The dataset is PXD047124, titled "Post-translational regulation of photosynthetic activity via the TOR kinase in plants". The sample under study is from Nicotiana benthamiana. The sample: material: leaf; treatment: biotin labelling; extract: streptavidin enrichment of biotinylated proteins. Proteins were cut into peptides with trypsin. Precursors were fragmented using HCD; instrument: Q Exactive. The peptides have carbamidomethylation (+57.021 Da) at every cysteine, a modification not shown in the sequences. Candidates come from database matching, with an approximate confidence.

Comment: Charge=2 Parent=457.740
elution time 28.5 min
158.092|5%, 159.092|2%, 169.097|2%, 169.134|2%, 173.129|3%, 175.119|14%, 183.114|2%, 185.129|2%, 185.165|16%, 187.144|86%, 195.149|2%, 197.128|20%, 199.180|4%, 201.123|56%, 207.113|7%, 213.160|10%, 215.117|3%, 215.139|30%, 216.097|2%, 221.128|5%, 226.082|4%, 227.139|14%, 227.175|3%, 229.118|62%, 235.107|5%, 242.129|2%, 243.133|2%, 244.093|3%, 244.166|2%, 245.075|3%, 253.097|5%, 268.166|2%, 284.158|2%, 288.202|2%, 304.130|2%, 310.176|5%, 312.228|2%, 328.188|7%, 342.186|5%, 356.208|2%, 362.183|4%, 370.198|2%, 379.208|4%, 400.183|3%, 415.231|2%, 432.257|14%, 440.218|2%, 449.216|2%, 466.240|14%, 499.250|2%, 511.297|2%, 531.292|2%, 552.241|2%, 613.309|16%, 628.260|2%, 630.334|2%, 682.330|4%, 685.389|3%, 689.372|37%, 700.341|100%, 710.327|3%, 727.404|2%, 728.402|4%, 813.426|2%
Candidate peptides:
1. TLSFSFGR - 99%
Mods: none
Theoretical neutral mass: 913.4658 Da
Share of listed intensity explained: 59%
Bonds covered: 6 of 7
Specificity: one end was not made by the enzyme
Identified fragments:
700.341  y6
187.144  a2
201.123  int. LS
215.139  b2
197.128  b2-H2O
613.309  y5
466.240  y4
175.119  y1
207.113  int. SF-CO
158.092  y1-NH3
235.107  int. SF
379.208  y3
682.330  y6-H2O
362.183  y3-NH3
173.129  int. LS-CO
813.426  y7
449.216  y4-NH3
284.158  b3-H2O
183.114  int. LS-H2O